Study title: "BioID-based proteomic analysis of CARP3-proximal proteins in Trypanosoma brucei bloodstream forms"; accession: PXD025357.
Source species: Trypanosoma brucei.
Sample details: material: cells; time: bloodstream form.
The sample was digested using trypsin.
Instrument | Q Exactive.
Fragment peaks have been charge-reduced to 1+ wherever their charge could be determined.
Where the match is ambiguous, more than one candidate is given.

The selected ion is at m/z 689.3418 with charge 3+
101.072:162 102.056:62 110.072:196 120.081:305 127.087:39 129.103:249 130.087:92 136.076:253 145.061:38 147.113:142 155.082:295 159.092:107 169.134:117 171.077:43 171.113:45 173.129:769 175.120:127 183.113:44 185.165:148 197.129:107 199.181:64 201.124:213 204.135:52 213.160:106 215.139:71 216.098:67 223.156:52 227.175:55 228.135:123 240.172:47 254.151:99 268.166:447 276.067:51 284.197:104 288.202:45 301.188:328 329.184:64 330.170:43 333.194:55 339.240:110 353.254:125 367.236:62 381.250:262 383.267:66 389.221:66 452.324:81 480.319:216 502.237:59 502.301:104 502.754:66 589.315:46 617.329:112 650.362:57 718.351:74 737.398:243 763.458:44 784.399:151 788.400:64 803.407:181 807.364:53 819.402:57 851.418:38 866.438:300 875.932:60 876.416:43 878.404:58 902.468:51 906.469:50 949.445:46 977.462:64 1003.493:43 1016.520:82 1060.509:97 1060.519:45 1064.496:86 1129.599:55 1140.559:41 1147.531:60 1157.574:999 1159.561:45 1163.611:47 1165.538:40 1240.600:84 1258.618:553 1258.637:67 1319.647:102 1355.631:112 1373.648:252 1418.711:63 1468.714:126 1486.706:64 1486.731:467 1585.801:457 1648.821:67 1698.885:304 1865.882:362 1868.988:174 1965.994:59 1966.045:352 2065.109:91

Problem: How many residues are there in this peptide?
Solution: 18 amino acid residues.

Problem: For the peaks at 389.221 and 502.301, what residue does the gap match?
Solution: Delta = 113.080; match: leucine or isoleucine (L/I) (residue mass 113.084).

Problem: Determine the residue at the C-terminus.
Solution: Lysine, K.

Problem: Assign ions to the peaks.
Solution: 101.072 = immonium Q; 102.056 = immonium E; 120.081 = immonium F; 129.103 = y1-18; 130.087 = y1-17; 147.113 = y1; 159.092 = immonium W; 173.129 = a2; 183.113 = b2-18; 201.124 = b2; 228.135 = int IGG; 333.194 = int GFK; 389.221 = y4; 502.301 = y5; 617.329 = y6; 803.407 = y7; 875.932 = y15^2; 902.468 = y8; 1016.520 = y9; 1129.599 = y10; 1147.531 = b10-17; 1865.882 = y16

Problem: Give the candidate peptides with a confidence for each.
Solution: TVDC(cam)EGFKLNVWDIGGQK [99%]

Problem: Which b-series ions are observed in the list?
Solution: b2.

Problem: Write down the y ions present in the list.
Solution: y1, y4, y5, y6, y7, y8, y9, y10, y15 and y16.